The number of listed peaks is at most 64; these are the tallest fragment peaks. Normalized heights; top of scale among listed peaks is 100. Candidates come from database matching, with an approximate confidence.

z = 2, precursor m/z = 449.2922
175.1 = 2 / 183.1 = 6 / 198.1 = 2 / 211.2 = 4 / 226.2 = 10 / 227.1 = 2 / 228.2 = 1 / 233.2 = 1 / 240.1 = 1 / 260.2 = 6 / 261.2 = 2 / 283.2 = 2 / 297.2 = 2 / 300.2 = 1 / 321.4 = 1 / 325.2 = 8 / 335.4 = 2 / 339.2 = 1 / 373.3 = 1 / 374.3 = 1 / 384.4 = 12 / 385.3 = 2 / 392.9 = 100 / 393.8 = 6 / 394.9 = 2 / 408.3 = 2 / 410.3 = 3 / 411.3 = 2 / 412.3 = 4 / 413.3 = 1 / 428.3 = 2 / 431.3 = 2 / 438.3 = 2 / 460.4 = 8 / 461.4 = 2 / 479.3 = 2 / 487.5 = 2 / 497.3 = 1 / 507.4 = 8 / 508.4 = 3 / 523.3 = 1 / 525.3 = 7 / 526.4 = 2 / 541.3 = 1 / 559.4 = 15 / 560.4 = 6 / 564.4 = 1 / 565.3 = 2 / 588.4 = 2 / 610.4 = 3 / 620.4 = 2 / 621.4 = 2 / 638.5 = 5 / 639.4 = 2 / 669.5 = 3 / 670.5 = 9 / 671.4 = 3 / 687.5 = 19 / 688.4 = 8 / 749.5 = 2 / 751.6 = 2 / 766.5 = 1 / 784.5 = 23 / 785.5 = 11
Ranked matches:
1) LPQVSIIK [very high]
Molecular formula: C42H76N10O11; Share of listed intensity explained: 72%; Bond coverage: 7 of 7; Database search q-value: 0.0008; Measured neutral mass: 896.570 Da; Order taken from the database: none
Marked peaks:
| m/z | ion |
|---|---|
| 260.2 | y2 |
| 460.4 | y4 |
| 559.4 | y5 |
| 687.5 | y6 |
| 784.5 | y7 |
| 392.9 | y7++ |
| 211.2 | b2 |
| 438.3 | b4 |
| 525.3 | b5 |
| 638.5 | b6 |
| 751.6 | b7 |
| 669.5 | y6-H2O |
| 670.5 | y6-NH3 |
| 507.4 | b5-H2O |
| 620.4 | b6-H2O |
| 183.1 | a2 |
| 410.3 | a4 |
| 461.4 | y4 isotope |
| 526.4 | b5 isotope |
| 560.4 | y5 isotope |
| 639.4 | b6 isotope |
| 671.4 | y6-NH3 isotope |
| 688.4 | y6 isotope |
| 785.5 | y7 isotope |

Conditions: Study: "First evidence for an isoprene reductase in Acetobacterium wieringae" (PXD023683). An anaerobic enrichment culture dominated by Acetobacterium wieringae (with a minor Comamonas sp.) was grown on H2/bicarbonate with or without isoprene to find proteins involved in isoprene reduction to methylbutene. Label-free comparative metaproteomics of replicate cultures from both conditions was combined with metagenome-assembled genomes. Protease: trypsin. Fragmentation: HCD; instrument: Orbitrap Fusion Lumos. Low-resolution MS/MS; allow 0.5 m/z on fragment masses.